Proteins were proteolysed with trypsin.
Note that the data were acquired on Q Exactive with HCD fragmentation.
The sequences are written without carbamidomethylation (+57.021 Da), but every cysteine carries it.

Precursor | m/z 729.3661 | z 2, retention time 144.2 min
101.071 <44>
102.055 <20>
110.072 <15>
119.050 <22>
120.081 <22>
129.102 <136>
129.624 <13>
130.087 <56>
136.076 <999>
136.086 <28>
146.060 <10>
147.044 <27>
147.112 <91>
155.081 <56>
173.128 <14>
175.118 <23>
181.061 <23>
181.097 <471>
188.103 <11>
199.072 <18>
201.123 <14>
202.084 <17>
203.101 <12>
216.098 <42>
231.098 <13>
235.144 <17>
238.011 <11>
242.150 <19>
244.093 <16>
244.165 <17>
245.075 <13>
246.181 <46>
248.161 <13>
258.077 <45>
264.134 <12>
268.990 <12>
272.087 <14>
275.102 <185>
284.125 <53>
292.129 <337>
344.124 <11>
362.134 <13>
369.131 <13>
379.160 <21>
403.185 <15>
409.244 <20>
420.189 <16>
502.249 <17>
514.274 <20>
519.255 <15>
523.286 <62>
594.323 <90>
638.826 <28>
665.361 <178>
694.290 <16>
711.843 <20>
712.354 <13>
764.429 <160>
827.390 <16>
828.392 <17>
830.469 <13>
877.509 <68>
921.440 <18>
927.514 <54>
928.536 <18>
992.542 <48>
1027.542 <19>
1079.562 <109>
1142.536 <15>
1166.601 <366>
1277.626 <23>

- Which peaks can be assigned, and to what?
  147.112 y1; 246.181 y2; 409.244 y3; 523.286 y4; 594.323 y5; 665.361 y6; 764.429 y7; 877.509 y8; 992.542 y9; 1079.562 y10; 1166.601 y11; 292.129 b2; 379.160 b3; 129.102 y1-H2O; 130.087 y1-NH3; 1277.626 y12-NH3; 638.826 y12-H2O++; 275.102 b2-NH3; 362.134 b3-NH3; 264.134 a2; 188.103 int. QS-CO; 216.098 int. QS; 242.150 int. VAA; 420.189 int. AANY; 101.071 immonium Q; 136.076 immonium Y

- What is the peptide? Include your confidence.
  YQSSDIVAANYVK
ID confidence: near certain, 99%

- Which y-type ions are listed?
  y1, y2, y3, y4, y5, y6, y7, y8, y9, y10 and y11.

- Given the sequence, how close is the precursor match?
  The computed m/z is 729.3672; the error is therefore -1.5 ppm.

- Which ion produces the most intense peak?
  At m/z 136.076 the ion is immonium Y, which denotes the immonium ion of tyrosine.

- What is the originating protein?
  mitogen-activated protein kinase kinase (TRIADDRAFT_21381, B3RN11, Trichoplax adhaerens), residues 276 to 288.